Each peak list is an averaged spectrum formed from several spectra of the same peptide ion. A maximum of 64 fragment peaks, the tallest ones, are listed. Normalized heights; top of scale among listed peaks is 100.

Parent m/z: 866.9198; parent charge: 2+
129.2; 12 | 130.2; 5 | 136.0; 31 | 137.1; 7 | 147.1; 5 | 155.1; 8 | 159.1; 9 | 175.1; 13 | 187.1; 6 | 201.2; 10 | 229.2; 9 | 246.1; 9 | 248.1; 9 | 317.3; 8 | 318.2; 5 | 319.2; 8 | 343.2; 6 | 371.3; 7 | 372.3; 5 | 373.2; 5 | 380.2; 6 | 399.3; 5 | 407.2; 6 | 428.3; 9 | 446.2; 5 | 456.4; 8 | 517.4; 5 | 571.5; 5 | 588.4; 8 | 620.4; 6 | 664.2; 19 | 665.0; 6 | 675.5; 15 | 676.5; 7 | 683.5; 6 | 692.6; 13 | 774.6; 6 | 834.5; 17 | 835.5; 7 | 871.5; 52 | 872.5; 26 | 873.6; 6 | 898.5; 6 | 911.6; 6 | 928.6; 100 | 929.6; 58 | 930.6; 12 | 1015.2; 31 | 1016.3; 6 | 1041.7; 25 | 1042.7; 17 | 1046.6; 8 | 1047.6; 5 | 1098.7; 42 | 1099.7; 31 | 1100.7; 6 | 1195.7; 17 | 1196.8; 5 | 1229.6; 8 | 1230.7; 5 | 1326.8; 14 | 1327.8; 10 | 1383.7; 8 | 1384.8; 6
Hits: {"DAYGPMGLGPVSAAEAAR": "99%"}
Modifications: none | Formula: C74H117N21O25S | Calculated monoisotopic mass: 1731.8250 Da | Order not fixed by the main ion series: D1-A2
Matched peaks: 175.1 is y(1) | 246.1 is y(2) | 317.3 is y(3) | 446.2 is y(4) | 517.4 is y(5) | 588.4 is y(6) | 675.5 is y(7) | 774.6 is y(8) | 871.5 is y(9) | 928.6 is y(10) | 1041.7 is y(11) | 1098.7 is y(12) | 1229.6 is y(13) | 1326.8 is y(14) | 1383.7 is y(15) | 692.6 is y(15)²⁺ | 187.1 is b(2) | 407.2 is b(4) | 229.2 is y(2)-NH3 | 428.3 is y(4)-H2O | 571.5 is y(6)-NH3 | 911.6 is y(10)-NH3 | 683.5 is y(15)-H2O²⁺ | 159.1 is a(2) | 834.5 is a(9) | 664.2 is y(14)²⁺ or a(7) | 136.0 is immonium Y | 676.5 is y(7) isotope | 872.5 is y(9) isotope | 929.6 is y(10) isotope | 1042.7 is y(11) isotope | 1099.7 is y(12) isotope | 1230.7 is y(13) isotope | 1327.8 is y(14) isotope | 1384.8 is y(15) isotope

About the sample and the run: Organism: Zea mays. Peptide fragmentation: HCD. Fragment tolerance: 0.5 m/z.